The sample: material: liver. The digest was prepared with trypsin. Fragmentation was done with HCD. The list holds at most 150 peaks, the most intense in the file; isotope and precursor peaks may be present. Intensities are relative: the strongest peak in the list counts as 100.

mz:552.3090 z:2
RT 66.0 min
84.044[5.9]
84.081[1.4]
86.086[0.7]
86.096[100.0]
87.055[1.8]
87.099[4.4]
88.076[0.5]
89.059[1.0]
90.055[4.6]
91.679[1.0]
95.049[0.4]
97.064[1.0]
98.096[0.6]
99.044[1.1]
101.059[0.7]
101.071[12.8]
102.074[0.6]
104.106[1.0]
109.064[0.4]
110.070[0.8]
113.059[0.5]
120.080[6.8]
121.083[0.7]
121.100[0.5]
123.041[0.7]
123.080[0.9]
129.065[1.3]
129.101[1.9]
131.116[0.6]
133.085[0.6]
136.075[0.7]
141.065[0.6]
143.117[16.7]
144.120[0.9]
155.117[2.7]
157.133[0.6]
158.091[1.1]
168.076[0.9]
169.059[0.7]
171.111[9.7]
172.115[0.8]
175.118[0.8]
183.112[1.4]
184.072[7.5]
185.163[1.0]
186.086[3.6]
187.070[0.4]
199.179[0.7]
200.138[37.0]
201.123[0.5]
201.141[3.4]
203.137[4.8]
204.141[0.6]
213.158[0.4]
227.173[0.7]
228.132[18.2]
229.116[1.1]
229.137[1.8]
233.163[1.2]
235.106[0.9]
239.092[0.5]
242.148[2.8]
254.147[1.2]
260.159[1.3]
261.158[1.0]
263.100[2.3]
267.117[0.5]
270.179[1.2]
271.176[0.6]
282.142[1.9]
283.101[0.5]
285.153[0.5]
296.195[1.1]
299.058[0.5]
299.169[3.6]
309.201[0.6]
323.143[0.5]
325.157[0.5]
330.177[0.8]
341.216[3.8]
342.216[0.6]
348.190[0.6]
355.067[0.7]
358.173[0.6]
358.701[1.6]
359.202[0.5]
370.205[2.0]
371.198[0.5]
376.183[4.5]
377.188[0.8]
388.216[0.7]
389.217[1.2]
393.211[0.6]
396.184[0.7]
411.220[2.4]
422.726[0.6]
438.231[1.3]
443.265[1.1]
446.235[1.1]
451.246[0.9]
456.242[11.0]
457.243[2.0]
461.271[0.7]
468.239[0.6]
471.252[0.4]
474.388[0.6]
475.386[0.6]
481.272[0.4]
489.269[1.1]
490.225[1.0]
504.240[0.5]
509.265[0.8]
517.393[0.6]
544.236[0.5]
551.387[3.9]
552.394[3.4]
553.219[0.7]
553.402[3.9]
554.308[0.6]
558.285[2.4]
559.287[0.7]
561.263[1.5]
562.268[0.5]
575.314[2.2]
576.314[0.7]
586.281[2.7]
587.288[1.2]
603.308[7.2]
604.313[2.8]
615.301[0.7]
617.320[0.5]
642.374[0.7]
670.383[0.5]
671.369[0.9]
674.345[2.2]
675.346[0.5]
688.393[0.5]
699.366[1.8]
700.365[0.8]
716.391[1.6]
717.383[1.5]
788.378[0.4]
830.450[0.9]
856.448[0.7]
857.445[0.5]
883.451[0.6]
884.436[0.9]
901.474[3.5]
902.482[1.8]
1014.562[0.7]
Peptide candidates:
1) [Carbamidomethyl]-GLLDFLQGLA, 0.65
Observed mass: 1102.603 Da
Peaks accounted for: 84.044 = Q-NH3 immonium | 86.096 = L/I immonium | 87.055 = a1 | 87.099 = L/I immonium 13C | 90.055 = y1 | 101.071 = Q immonium | 102.074 = Q immonium 13C | 120.080 = F immonium | 121.083 = F immonium 13C | 143.117 = int(GL-CO) | 144.120 = int(GL-CO) 13C | 158.091 = int(QG-CO) | 171.111 = int(GL) | 172.115 = int(GL) 13C | 186.086 = int(QG) | 199.179 = int(LL-CO) | 200.138 = a2 | 201.123 = int(LD-CO) | 201.141 = a2 13C | 203.137 = y2 | 204.141 = y2 13C | 227.173 = int(LL) | 228.132 = b2 | 229.116 = int(LD) | 229.137 = b2 13C | 233.163 = int(FL-CO) | 235.106 = int(DF-CO) | 242.148 = y3-H2O | 260.159 = y3 | 261.158 = int(FL) | 263.100 = int(DF) | 299.169 = int(LQG) | 341.216 = b3 | 342.216 = b3 13C | 370.205 = y4-H2O | 376.183 = int(LDF) | 377.188 = int(LDF) 13C | 388.216 = y4 | 389.217 = int(FLQ) | 438.231 = b4-H2O | 446.235 = int(FLQG) | 456.242 = b4 | 457.243 = b4 13C | 489.269 = int(LLDF) | 504.240 = int(DFLQ) | 575.314 = a5 | 576.314 = a5 13C | 603.308 = b5 | 604.313 = b5 13C | 688.393 = a6 | 716.391 = b6 | 884.436 = b8-NH3 | 901.474 = b8 | 902.482 = b8 13C | 1014.562 = b9